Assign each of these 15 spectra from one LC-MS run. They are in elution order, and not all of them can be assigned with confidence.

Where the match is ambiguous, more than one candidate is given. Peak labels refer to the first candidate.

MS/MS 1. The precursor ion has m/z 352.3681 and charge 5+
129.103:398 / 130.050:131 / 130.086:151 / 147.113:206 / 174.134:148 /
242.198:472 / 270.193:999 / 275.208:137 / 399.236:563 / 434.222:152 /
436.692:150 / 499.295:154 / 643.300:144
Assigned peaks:
147.11	y1 +K
275.21	y2 +K
499.30	y4 +SH
270.19	b2 +RL
399.24	b3 +E
643.30	b5 +ED
436.69	b7(2+) +ND
129.10	y1-18
130.09	y1-17
434.22	y7-18(2+)
242.20	a2
First choice: RLEEDNDEEQSHKK with an M+1 precursor
Confidence: 99%
Competing matches: nothing close

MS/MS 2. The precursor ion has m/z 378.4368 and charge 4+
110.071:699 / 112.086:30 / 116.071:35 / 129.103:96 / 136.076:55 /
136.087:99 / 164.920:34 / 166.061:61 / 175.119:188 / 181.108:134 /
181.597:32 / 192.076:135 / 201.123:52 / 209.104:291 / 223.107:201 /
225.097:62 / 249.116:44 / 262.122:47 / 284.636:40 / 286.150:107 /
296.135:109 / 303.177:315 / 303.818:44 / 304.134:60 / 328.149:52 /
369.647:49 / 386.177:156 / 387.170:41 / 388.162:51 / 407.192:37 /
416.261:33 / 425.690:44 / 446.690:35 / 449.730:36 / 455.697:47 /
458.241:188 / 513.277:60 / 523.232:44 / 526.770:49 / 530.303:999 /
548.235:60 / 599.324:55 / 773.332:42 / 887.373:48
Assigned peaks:
175.12	y1 +R
303.18	y2 +Q
416.26	y3 +L
530.30	y5 +GG
458.24	y8(2+) +NRN(+0.98)
526.77	y9(2+) +H
209.10	b2 +AH
296.14	b3 +S
548.24	b10(2+)
286.15	y2-17
513.28	y5-17
449.73	y8-17(2+)
181.11	a2
225.10	internal HS
386.18	internal NRN(+0.98)
388.16	internal HSY
110.07	Imm-H
112.09	Imm-R-17
136.08	Imm-Y
First choice: AHSYHNRN(+0.98)GGLQR
Confidence: 95%
Competing matches: AHSYHN(+0.98)RNGGLQR - 5%
The peaks do not settle the modification site.

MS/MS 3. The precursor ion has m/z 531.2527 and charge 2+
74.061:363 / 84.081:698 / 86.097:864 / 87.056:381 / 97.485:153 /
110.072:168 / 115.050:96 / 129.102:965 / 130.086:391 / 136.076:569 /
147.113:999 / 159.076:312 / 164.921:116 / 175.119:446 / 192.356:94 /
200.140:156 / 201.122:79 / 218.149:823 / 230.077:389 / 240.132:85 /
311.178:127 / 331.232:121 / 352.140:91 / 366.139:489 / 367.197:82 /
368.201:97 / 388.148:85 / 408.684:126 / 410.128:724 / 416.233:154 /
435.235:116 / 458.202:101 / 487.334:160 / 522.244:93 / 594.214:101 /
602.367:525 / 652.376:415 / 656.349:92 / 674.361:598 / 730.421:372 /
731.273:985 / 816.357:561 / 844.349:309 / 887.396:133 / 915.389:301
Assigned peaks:
147.11	y1 +K
218.15	y2 +A
331.23	y3 +I
652.38	y6 +PSH
159.08	b2 +TG
410.13	b4 +ND(+21.98)
594.21	b6 +PS
731.27	b7 +H
366.14	b7(2+)
844.35	b8 +I
915.39	b9 +A
458.20	b9(2+)
129.10	y1-18
130.09	y1-17
200.14	y2-18
201.12	y2-17
74.06	a1
816.36	a8
887.40	a9
522.24	p-18(2+)
435.24	internal PSHI
84.08	Imm-K-17
86.10	Imm-L/I
87.06	Imm-N
110.07	Imm-H
First choice: TGNDPSHIAK plus a sodium ion in place of a proton (+21.982 Da), site not determined
Confidence: 90%
Competing matches: nothing close

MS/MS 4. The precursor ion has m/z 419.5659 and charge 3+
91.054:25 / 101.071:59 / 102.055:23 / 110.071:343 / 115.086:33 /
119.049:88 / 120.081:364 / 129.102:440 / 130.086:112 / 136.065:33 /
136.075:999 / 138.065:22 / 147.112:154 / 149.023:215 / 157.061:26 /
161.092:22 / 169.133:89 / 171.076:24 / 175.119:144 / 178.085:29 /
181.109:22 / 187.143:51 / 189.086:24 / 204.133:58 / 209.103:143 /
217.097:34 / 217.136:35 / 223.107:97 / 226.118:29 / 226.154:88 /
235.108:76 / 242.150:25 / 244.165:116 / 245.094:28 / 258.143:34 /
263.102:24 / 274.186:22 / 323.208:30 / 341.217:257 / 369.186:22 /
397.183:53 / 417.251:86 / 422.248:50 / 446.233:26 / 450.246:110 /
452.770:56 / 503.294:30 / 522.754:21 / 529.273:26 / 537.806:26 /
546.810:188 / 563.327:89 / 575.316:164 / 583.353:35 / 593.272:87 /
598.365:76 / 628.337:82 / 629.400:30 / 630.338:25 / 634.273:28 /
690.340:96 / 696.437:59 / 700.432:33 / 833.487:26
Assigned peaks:
147.11	y1 +K
244.17	y2 +P
341.22	y3 +P
583.35	y5 +NK
696.44	y6 +L
417.25	y7(2+) +H
452.77	y8(2+) +A
503.29	y9(2+) +T
546.81	y10(2+) +S
129.10	y1-18
130.09	y1-17
226.15	y2-18
323.21	y3-18
537.81	y10-18(2+)
223.11	a2
628.34	p(2+)
161.09	internal ST-28
171.08	internal ST-18
181.11	internal AH-28
189.09	internal ST
209.10	internal AH
397.18	internal STAH
110.07	Imm-H
136.08	Imm-Y
First choice: YSTAHLNKPPK with an M+1 precursor
Confidence: 99%
Competing matches: nothing close

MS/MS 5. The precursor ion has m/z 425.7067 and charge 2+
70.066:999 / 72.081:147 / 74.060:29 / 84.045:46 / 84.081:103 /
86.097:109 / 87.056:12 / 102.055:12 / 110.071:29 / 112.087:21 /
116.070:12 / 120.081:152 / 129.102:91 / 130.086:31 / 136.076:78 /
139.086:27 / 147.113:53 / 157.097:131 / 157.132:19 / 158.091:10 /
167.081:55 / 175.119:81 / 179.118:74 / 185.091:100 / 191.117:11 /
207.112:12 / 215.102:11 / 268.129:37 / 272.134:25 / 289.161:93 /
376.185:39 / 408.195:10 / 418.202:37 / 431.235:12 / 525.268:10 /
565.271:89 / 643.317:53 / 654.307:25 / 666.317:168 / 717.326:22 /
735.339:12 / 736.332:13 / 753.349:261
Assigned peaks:
175.12	y1 +R
289.16	y2 +N
418.20	y3 +E
565.27	y4 +F
666.32	y5 +T
753.35	y6 +S
185.09	b2 +PS
158.09	y1-17
272.13	y2-17
735.34	y6-18
167.08	b2-18
268.13	b3-18
157.10	a2
70.07	Imm-P
74.06	Imm-T
84.05	Imm-E-18
87.06	Imm-N
102.06	Imm-E
112.09	Imm-R-17
120.08	Imm-F
First choice: PSTFENR
Confidence: 99%
Competing matches: nothing close

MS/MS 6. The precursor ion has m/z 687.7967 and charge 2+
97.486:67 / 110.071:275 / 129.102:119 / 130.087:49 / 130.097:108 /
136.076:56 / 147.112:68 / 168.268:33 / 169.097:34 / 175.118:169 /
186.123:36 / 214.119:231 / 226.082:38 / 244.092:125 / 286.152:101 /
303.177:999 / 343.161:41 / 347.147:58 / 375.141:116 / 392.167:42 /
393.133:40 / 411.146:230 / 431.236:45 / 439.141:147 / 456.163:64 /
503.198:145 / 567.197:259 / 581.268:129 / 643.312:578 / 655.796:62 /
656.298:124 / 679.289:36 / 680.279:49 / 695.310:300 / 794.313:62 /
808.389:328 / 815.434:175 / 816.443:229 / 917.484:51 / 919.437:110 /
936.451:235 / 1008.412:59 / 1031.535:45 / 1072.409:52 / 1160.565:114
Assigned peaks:
175.12	y1 +R
303.18	y2 +Q
581.27	y4 +YD
695.31	y5 +N
808.39	y6 +L
936.45	y7 +Q
439.14	b4
567.20	b5 +Q
680.28	b6 +L
794.31	b7 +N
1072.41	b9 +YD
286.15	y2-17
919.44	y7-17
375.14	b4-64
503.20	b5-64
1008.41	b9-64
411.15	a4
655.80	p-64(2+)
679.29	p-17(2+)
244.09	internal DQ
110.07	Imm-H
136.08	Imm-Y
First choice: M(+15.99)N(-17.03)GHQLNYDQR
Confidence: 70%
Competing matches: nothing close

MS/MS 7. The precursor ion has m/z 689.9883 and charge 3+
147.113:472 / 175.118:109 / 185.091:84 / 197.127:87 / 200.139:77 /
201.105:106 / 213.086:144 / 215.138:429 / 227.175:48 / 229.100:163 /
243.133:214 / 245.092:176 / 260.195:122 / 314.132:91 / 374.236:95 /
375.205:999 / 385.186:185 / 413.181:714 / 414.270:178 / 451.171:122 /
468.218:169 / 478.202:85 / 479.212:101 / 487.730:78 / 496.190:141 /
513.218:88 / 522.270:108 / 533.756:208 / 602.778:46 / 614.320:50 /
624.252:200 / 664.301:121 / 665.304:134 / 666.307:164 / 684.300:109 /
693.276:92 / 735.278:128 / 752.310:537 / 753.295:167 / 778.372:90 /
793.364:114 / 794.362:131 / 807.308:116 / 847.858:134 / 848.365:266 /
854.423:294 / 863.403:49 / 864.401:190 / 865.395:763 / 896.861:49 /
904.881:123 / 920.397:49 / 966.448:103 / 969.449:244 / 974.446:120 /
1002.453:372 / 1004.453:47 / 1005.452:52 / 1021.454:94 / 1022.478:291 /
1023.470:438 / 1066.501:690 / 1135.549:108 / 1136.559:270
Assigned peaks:
147.11	y1 +K
260.20	y2 +I
374.24	y3 +N
854.42	y7
969.45	y8 +D
1066.50	y9 +P
533.76	y9(2+)
778.37	y13(2+)
513.22	b4
624.25	b5 +Q(-17.03)
752.31	b6 +Q
865.40	b7 +L
1002.45	b8 +H
847.86	b14(2+)
904.88	b15(2+) +N
245.09	b2-17
496.19	b4-17
735.28	b6-17
848.37	b7-17
185.09	internal PD-28
213.09	internal PD
314.13	internal PDT
693.28	internal PDTSYE
First choice: FNNHQ(-17.03)QLHPDTSYENIK
Confidence: 35%
Competing matches: FN(-17.03)NHQQLHPDTSYENIK - 25%; FNN(-17.03)HQQLHPDTSYENIK - 10%; FNNHQQ(-17.03)LHPDTSYENIK - 5%
The peaks do not settle the modification site.

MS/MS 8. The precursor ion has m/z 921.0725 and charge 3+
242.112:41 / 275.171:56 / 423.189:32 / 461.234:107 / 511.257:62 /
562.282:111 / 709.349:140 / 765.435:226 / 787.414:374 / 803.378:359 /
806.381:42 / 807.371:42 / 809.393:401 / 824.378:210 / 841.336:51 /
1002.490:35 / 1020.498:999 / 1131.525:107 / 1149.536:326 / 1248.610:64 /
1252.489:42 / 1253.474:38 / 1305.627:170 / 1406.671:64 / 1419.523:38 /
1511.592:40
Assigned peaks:
275.17	y3 +GAK
461.23	y5 +GE
562.28	y6 +T
709.35	y7 +F
824.38	y8 +D
1020.50	y10 +PV
1149.54	y11 +E
1248.61	y12 +V
1305.63	y13 +G
1406.67	y14 +T
1511.59	b16
1002.49	y10-18
1131.53	y11-18
First choice: SSSSDM(+15.99)HSTGTTGTTGVEPVDFTGEGAK with an M+2 precursor
Confidence: 90%
Competing matches: nothing close

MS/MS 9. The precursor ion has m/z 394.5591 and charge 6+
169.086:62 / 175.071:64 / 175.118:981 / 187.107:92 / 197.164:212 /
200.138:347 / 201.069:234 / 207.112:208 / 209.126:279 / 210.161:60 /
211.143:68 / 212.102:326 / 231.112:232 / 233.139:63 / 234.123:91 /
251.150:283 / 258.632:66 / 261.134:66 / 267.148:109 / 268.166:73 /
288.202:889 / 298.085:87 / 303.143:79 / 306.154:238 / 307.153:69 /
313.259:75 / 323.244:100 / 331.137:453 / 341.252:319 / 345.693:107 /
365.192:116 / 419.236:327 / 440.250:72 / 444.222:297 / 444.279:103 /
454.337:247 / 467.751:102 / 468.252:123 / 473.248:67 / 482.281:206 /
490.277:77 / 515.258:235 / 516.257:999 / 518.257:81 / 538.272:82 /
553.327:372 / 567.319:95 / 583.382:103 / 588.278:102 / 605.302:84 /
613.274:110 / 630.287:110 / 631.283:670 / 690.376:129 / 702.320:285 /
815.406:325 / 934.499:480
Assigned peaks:
175.12	y1 +R
288.20	y2 +L
482.28	y4 +GH
553.33	y5 +A
690.38	y6 +H
345.69	y6(2+)
934.50	y8 +PF
467.75	y8(2+)
567.32	y10(2+) +AK
341.25	b3 +KVI
454.34	b4 +I
583.38	b5 +E
210.16	b2-18
211.14	b2-17
323.24	b3-18
313.26	a3
468.25	y8(2+)+i
First choice: KVIIEFSSPNIAKPFHAGHLR with an M+1 precursor
Confidence: 98%
Competing matches: nothing close

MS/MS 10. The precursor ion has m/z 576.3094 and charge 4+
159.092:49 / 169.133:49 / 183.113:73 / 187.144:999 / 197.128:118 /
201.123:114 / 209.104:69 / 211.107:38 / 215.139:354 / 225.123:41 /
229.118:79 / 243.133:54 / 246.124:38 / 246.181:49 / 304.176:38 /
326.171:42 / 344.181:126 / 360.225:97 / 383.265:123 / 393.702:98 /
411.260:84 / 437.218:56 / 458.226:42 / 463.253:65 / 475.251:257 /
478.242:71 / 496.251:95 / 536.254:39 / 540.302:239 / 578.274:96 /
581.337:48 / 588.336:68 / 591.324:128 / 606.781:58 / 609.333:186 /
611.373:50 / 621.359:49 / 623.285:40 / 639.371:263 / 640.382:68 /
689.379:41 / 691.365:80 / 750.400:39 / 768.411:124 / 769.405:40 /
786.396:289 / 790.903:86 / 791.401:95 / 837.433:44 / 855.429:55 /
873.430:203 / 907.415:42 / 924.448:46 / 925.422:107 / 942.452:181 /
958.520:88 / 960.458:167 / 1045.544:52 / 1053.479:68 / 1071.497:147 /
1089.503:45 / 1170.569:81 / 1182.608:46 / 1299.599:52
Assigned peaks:
463.25	y4
578.27	y5 +N(+0.98)
691.37	y6 +L
958.52	y9 +PAV
1045.54	y10 +S
1182.61	y11 +H
790.90	y16(2+)
209.10	b2 +HA
496.25	b5 +LSS
609.33	b6 +L
304.18	b3-18
478.24	b5-18
591.32	b6-18
581.34	a6
791.40	y16(2+)+i
First choice: HALSSLLGGANVHSPAVLN(+0.98)NTTK
Confidence: 80%
Competing matches: HALSSLLGGANVHSPAVLNN(+0.98)TTK - 5%
The peaks do not settle the modification site.

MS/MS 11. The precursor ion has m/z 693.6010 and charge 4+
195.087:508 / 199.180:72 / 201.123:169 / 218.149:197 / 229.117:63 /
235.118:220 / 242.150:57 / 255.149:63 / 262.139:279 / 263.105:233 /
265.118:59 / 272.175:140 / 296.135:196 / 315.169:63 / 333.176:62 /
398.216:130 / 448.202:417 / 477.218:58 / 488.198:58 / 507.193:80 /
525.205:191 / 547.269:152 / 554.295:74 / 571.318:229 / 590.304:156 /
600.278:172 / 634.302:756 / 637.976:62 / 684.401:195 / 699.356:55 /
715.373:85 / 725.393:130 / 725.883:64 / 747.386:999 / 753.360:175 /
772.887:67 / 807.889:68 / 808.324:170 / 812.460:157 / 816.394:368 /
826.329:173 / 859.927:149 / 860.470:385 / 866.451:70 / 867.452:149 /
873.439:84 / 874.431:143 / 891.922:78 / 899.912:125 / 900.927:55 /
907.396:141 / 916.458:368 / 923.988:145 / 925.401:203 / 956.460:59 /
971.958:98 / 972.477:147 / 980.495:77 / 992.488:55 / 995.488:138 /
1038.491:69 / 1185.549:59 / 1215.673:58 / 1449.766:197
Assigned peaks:
262.14	y2 +DK
448.20	y4 +GE
547.27	y5 +V
634.30	y6 +S
747.39	y7 +I
860.47	y8 +I
1449.77	y13
725.39	y13(2+)
867.45	y15(2+) +FH
923.99	y16(2+) +I
195.09	b2 +GH
296.14	b3 +T
525.21	b5 +NN(+0.98)
263.11	b5(2+)
826.33	b8 +VDS
925.40	b9 +V
1038.49	b10 +I
1185.55	b11 +F
899.91	b16(2+)
600.28	b16(3+)
956.46	b17(2+) +L
637.98	b17(3+)
507.19	b5-18
808.32	b8-18
907.40	b9-18
201.12	internal IS
235.12	internal HP
398.22	internal IFH
477.22	internal PHQN
590.30	internal PHQNL
First choice: GHTNN(+0.98)VDSVIFHPHQNLIISVGEDK
Confidence: 55%
Competing matches: GHTN(+0.98)NVDSVIFHPHQNLIISVGEDK - 40%
The peaks do not settle the modification site.

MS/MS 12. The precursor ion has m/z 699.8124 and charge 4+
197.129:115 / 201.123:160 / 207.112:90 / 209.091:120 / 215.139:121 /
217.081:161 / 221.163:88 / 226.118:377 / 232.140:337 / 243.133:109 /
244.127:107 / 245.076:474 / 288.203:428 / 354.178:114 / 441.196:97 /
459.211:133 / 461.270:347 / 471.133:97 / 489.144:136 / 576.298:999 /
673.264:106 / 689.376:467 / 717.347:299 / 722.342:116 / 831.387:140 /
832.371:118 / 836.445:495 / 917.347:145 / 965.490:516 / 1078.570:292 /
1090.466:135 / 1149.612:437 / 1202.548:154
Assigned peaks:
461.27	y4
576.30	y5 +N(+0.98)
689.38	y6 +I
836.45	y7 +F
965.49	y8 +E
1078.57	y9 +L
1149.61	y10 +A
244.13	b2 +DK
459.21	b4 +NT
917.35	b8
226.12	b2-18
215.14	internal LE-28
217.08	internal DE-28
243.13	internal LE
245.08	internal DE
489.14	internal DEDE
First choice: DKNTNDNDEDEEDIALEFIN(+0.98)GEKK
Confidence: 90%
Competing matches: nothing close

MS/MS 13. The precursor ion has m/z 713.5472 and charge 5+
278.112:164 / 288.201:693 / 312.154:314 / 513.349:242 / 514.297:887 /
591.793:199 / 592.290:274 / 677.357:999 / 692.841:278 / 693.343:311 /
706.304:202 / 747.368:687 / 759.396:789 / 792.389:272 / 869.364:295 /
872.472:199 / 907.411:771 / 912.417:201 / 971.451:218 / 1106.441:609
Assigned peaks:
288.20	y2 +LR
514.30	y4 +PE
677.36	y5 +Y
792.39	y6 +D
907.41	y7 +D
591.79	y9(2+) +FK
747.37	y12(2+) +PVD
706.30	b6
869.36	b7 +Y
971.45	b16(2+)
312.15	internal PVD
592.29	y9(2+)+i
First choice: KSDM(+15.99)IDYLESHLNHLEKPVDFKDDYPELR with an M+1 precursor
Confidence: 75%
Competing matches: KSDM(+15.99)IDYLESHLN(+0.98)HLEKPVDFKDDYPELR - 15%
Deamidation and a 13C precursor both add about 1 Da.

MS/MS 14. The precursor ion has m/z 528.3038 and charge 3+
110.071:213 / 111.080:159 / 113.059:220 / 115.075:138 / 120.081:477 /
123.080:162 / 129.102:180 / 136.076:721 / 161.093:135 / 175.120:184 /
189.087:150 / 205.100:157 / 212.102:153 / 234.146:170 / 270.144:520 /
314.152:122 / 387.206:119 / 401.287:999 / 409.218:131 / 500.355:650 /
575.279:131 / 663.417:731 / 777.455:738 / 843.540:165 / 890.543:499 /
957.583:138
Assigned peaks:
175.12	y1 +R
401.29	y3 +IL
500.36	y4 +V
663.42	y5 +Y
777.46	y6 +N
890.54	y7 +L
189.09	b2 +ST
270.14	b3-18
575.28	b6-18
161.09	a2
120.08	Imm-F
136.08	Imm-Y
First choice: STVFGTVLNYVILR with an M+1 precursor
Confidence: 99%
Competing matches: nothing close

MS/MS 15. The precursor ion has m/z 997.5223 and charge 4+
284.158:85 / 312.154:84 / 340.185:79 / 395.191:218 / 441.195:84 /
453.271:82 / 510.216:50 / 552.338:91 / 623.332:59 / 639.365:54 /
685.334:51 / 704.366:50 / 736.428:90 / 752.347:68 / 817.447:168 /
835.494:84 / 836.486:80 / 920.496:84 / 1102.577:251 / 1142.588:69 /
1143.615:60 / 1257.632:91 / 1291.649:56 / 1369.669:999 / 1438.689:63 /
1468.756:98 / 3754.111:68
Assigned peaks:
1369.67	y11
685.33	y11(2+)
1468.76	y12 +V
1102.58	y19(2+)
817.45	b8
1142.59	b11 +PEV
1257.63	b12 +D
284.16	internal PVS
312.15	internal VDP
340.19	internal PLE
441.20	internal PEVD
453.27	internal PLEL
552.34	internal PLELV
First choice: VLIEAFGSPEVDPVDTIPVSPLELVPFYDQSIDTKR with an M+1 precursor
Confidence: 60%
Competing matches: nothing close

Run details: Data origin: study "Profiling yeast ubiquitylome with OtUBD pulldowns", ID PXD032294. The sample was obtained from Saccharomyces cerevisiae. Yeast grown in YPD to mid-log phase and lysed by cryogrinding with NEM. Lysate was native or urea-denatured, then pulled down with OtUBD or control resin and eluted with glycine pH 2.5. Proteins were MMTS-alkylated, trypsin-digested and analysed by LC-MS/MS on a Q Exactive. Sample details: material: whole cell lysate, affinity pulldown eluate; medium: YPD; time: mid-exponential phase. Proteolysis: trypsin. Mass spectrometer: Q Exactive.